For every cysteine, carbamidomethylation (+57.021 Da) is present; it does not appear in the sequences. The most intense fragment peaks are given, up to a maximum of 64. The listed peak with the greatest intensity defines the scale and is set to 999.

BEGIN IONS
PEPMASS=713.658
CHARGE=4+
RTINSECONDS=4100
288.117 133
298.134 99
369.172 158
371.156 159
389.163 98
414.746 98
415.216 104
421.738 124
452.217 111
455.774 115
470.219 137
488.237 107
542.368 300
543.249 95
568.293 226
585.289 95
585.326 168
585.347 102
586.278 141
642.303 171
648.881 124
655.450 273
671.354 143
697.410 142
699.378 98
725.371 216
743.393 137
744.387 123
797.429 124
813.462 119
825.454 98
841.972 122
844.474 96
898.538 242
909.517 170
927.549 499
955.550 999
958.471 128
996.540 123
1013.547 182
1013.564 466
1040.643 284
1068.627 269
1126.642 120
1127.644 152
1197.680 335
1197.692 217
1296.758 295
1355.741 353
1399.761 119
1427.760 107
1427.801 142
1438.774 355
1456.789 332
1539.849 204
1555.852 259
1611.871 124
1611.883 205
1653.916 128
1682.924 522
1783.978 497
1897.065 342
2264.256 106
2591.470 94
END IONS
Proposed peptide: KLEKDEVLITADTVVAIDNEILGKPK
ID confidence: near certain
Modified residues: none
Formula: C127H219N31O42
Theoretical neutral mass: 2850.5954 Da
Backbone bonds with an ion: 15 of 25
Protein's organism: Chryseobacterium nematophagum
Neutral mass: 2850.603 Da
Order not shown by the fragments: K1-E6, N19-E20, L22-K26
What each peak is:
* 955.55 = b8
* 1682.92 = y16
* 927.55 = a8
* 1783.98 = y17
* 1013.56 = y9
* 1438.77 = b13-H2O
* 1355.74 = b12
* 1897.07 = y18
* 1197.68 = y11
* 1456.79 = b13
* 542.37 = y5
* 1296.76 = y12
* 655.45 = y6
* 1068.63 = b9
* 1555.85 = b14
* 898.54 = y8
* 725.37 = b6-H2O
* 1611.88 = y15
* 1127.64 = y10 M+1
* 743.39 = b6
* 288.12 = int. TAD
* 421.74 = b7++
* 648.88 = y12++
* 996.54 = y9-NH3
* 841.97 = y16++
* 1126.64 = y10
* 415.22 = int. DTVV
* 585.35 = b10++

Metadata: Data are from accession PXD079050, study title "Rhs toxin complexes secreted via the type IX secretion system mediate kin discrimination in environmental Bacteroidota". Source organism: Chryseobacterium nematophagum. Conditions of this sample: material: culture supernatant (secreted proteins); time: overnight culture; extract: TCA precipitation. Digestion enzyme: trypsin. Spectrometer: timsTOF HT.